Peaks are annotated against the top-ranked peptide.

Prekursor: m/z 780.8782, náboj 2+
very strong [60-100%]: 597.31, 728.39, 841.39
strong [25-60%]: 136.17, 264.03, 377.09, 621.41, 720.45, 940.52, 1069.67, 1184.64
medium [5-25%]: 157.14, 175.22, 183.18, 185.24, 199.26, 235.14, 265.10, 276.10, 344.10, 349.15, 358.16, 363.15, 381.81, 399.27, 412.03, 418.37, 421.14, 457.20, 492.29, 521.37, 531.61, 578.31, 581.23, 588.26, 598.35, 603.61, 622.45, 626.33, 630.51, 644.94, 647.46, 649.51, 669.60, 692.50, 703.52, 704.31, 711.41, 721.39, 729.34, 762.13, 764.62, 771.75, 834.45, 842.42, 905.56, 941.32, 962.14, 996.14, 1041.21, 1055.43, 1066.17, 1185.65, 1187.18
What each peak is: 175.22 -> y1 +R; 276.10 -> y2 +T; 363.15 -> y3 +S; 597.31 -> y5 +PH; 728.39 -> y6 +M; 841.39 -> y7 +I; 940.52 -> y8 +V; 1069.67 -> y9 +E; 1184.64 -> y10 +D; 649.51 -> y11++ +I; 264.03 -> b2 +[+43.0058]-GY; 377.09 -> b3 +I; 492.29 -> b4 +D; 621.41 -> b5 +E; 720.45 -> b6 +V; 157.14 -> y1-H2O; 711.41 -> y6-NH3; 349.15 -> a3; 771.75 -> parent-H2O++; 136.17 -> imm. Y; 598.35 -> y5 M+1; 622.45 -> b5 M+1; 721.39 -> b6 M+1; 729.34 -> y6 M+1; 842.42 -> y7 M+1; 1185.65 -> y10 M+1
What it could be:
- [+43.0058]-GYIDEVIMPHSTR: 85%
Formula: C67H105N19O22S
Calculated monoisotopic mass: 1559.7402 Da
Mass error: +1.0 ppm
Share of listed intensity explained: 72%
Cleavages seen: 10 of 12
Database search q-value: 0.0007
Source protein: Propionyl-CoA carboxylase beta chain (BK022_03445, A0A1S1P9U8)
Residues: 471-483
Observed mass: 1559.742 Da
Order taken from the database: G1-Y2, P9-H10

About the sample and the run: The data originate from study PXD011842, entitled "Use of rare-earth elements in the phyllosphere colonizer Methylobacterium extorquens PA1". This one is from Methylorubrum extorquens PA1. The sample: strain: PA1; material: bacterial cells. The peptides come from proteins digested with trypsin. MS instrument: Orbitrap Fusion | fragmentation: HCD. The fragment scans are low resolution (about ±0.5 m/z).